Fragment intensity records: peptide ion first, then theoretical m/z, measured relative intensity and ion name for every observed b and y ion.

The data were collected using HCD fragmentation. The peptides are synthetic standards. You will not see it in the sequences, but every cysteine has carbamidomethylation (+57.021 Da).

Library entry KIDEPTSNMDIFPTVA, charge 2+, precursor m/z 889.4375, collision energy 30
    189.123 19 y2
    290.171 5 y3
    357.213 4 b3
    387.224 100 y4
    486.256 12 b4
    508.740 2 b9^2+
    534.292 19 y5
    566.253 13 b10^2+
    583.309 1 b5
    622.795 10 b11^2+
    684.356 5 b6
    696.329 8 b12^2+
    744.856 2 b13^2+
    771.388 4 b7
    795.379 2 b14^2+
    885.431 5 b8
    1016.472 5 b9
    1131.499 33 b10
    1244.583 48 b11
    1391.651 55 b12

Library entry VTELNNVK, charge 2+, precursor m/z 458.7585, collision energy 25
    147.113 3 y1
    201.123 35 b2
    246.181 2 y2
    330.166 3 b3
    360.224 2 y3
    409.224 16 y7^2+
    474.267 11 y4
    587.351 30 y5
    671.336 2 b6
    716.394 100 y6
    817.441 63 y7

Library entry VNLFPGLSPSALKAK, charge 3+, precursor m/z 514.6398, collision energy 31
    147.113 4 y1
    214.119 56 b2
    218.150 7 y2
    327.203 31 b3
    346.245 6 y3
    357.729 28 y7^2+
    401.245 8 y8^2+
    459.329 4 y4
    474.271 6 b4
    486.298 4 y10^2+
    530.366 6 y5
    534.824 100 y11^2+
    608.358 22 y12^2+
    617.398 15 y6
    628.345 8 b6
    714.451 58 y7
    741.429 4 b7
    801.483 29 y8
    914.567 6 y9
    971.588 17 y10
    1068.641 25 y11

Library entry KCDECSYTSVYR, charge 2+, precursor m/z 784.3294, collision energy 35
    175.119 62 y1
    289.133 40 b2
    338.182 34 y2
    404.160 31 b3
    437.251 19 y3
    524.283 38 y4
    533.202 7 b4
    625.330 50 y5
    693.233 7 b5
    720.282 4 y11^2+
    780.265 6 b6
    788.394 44 y6
    875.426 94 y7
    943.328 6 b7
    1035.456 100 y8
    1131.408 4 b9
    1164.499 87 y9
    1230.477 3 b10
    1279.526 97 y10
    1439.557 74 y11